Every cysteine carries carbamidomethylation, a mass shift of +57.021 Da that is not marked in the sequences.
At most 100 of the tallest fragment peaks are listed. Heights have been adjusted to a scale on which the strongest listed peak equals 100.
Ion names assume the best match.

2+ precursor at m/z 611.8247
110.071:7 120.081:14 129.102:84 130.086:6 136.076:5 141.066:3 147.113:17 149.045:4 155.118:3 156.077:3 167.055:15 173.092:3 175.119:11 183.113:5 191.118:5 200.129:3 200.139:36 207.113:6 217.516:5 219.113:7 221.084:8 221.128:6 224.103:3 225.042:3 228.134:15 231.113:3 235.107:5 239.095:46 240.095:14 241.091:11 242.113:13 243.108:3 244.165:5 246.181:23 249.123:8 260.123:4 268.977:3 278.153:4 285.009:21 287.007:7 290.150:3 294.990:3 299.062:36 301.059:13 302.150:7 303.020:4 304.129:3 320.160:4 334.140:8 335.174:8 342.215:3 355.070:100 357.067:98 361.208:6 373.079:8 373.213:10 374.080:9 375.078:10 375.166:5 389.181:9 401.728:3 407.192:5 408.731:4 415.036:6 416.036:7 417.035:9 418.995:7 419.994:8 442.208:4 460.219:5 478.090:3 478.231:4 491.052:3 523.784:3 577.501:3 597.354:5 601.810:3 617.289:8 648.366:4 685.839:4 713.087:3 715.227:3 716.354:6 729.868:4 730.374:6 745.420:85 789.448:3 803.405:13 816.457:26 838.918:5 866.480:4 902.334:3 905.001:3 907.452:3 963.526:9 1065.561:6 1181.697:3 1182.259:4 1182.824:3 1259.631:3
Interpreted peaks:
mz,ion
175.119,y1 +R
648.366,y6
745.420,y7 +P
373.213,y7^2
816.457,y8 +A
408.731,y8^2
963.526,y9 +F
260.123,b3 +AST
407.192,b4 +F
478.231,b5 +A
523.784,y10-H2O^2
141.066,b2-H2O
242.113,b3-H2O
389.181,b4-H2O
460.219,b5-H2O
120.081,imm(F)
Call: ASTFAPSSSIVR
Certainty: 90%
Modifications: none
Formula: C53H87N15O18
Intensity explained: 19%
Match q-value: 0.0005
Protein: cAMP-dependent protein kinase regulatory subunit (A0A0F7STA5)
Neutral mass: 1221.635 Da
Order taken from the database: A1-T3, S7-V11

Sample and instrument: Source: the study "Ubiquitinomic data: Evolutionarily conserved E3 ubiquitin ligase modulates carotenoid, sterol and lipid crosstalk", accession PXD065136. The sample was obtained from Phaffia rhodozyma. Proteins were extracted from 12 h cultures in urea buffer, alkylated with iodoacetamide, digested with trypsin and desalted on C18. K-ε-GG peptides were enriched by antibody. Analysis used nanoLC C18 on a Q Exactive HF-X in positive mode, DDA top20 with HCD. Experimental condition: strain: CBS 6938; material: cells; time: 12 h culture; extract: K-ε-GG ubiquitin remnant peptide enrichment. Proteins were proteolysed with trypsin. Which instrument and fragmentation? Q Exactive HF-X and HCD.